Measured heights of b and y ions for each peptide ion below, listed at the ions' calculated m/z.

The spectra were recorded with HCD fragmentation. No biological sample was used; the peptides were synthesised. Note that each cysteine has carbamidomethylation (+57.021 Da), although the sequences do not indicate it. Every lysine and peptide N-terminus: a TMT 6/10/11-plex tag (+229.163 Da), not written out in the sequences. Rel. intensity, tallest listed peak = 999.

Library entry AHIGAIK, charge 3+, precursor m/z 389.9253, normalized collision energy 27
219.637/160 [b2++]
245.184/20 [y2++]
276.179/80 [b3++]
301.207/100 [b1+]
304.690/480 [b4++]
340.208/340 [b5++]
365.755/30 [y5++]
376.276/599 [y1+]
396.750/30 [b6++]
438.266/999 [b2+]
489.360/280 [y2+]
551.350/30 [b3+]
560.397/220 [y3+]
608.372/40 [b4+]
617.418/619 [y4+]
679.409/60 [b5+]
730.502/20 [y5+]

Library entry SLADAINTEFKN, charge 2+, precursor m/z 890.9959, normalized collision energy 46
317.202/450 [b1+]
430.286/230 [b2+]
490.319/50 [y2+]
501.323/140 [b3+]
616.350/999 [b4+]
637.387/60 [y3+]
687.387/370 [b5+]
800.472/110 [b6+]
867.477/30 [y5+]
914.514/70 [b7+]
981.520/20 [y6+]
1015.562/20 [b8+]
1144.605/20 [b9+]

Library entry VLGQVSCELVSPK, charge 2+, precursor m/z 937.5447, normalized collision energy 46
329.239/999 [b1+]
376.276/440 [y1+]
442.323/430 [b2+]
473.328/659 [y2+]
499.344/420 [b3+]
560.361/220 [y3+]
627.403/689 [b4+]
659.429/40 [y4+]
726.471/200 [b5+]
772.513/10 [y5+]
813.503/110 [b6+]
973.534/80 [b7+]
1102.576/120 [b8+]
1215.661/30 [b9+]

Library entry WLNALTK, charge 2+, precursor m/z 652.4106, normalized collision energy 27
376.276/440 [y1+]
388.247/150 [y5++]
416.250/999 [b1+]
477.323/519 [y2+]
529.334/659 [b2+]
590.407/470 [y3+]
661.445/340 [y4+]
714.414/320 [b4+]
775.488/639 [y5+]
827.498/310 [b5+]
888.572/629 [y6+]
928.545/170 [b6+]

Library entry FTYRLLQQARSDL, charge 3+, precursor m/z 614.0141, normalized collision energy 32
132.102/333 [y1+]
247.129/200 [y2+]
377.239/400 [b1+]
399.229/999 [b4++]
478.286/533 [b2+]
512.313/400 [b6++]
561.299/533 [y5+]
600.346/799 [y10++]
640.372/799 [b8++]
675.890/732 [b9++]
689.358/799 [y6+]
732.402/400 [y12++]
817.416/666 [y7+]
930.500/400 [y8+]
1043.584/266 [y9+]